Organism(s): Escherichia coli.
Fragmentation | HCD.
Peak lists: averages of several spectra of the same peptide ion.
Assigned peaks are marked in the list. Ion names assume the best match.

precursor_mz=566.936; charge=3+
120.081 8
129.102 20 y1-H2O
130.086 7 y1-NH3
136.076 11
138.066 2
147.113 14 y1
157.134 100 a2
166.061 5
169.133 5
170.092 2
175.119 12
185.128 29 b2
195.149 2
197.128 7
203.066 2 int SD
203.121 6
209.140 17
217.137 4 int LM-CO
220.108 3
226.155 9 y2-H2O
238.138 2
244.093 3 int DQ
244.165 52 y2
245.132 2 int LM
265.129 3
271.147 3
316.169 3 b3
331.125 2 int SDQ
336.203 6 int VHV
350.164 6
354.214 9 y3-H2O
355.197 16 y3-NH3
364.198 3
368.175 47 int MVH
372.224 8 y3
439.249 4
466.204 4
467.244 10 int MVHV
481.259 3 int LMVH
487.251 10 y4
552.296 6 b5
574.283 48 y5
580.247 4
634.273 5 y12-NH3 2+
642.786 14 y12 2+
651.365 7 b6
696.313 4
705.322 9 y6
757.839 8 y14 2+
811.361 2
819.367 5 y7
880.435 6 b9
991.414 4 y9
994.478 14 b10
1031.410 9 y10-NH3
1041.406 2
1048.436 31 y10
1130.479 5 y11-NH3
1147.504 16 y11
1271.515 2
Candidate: ALMVHVGGDNMSDQPK
Probability: 99%
PTMs: none
Formula: C70H115N21O24S2
Monoisotopic mass: 1697.7865 Da
Share of listed intensity explained: 82%
Backbone bonds with an ion: 13 of 15